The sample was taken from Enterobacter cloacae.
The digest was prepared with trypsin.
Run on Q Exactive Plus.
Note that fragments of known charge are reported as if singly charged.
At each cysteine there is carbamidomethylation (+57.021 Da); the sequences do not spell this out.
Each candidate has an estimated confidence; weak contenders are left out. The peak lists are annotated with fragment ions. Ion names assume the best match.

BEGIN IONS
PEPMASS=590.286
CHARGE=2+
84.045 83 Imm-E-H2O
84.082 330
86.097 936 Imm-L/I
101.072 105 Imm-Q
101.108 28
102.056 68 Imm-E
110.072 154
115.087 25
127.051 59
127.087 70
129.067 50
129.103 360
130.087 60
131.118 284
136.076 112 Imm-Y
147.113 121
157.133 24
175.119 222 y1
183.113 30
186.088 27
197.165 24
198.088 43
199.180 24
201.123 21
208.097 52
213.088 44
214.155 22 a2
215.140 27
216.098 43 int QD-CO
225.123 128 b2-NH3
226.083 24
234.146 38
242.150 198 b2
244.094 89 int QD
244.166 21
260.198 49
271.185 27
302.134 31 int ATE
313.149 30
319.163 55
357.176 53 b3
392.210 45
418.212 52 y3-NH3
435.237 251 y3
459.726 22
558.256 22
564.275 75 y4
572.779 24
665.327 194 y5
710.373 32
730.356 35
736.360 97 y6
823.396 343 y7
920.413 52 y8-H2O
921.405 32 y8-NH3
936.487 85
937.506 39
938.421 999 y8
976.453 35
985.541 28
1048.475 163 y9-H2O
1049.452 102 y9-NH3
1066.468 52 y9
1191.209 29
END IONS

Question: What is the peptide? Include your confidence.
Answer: LQDSATEPYR
Confidence: 0.99

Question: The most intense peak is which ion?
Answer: m/z 938.421 is labelled y8, which refers to the last 8 residues (DSATEPYR), charge 1+.

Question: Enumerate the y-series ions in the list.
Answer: y1, y3, y4, y5, y6, y7, y8 and y9.

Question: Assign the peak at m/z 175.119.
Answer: m/z 175.119 represents y1, namely the last residue (R), charge 1+.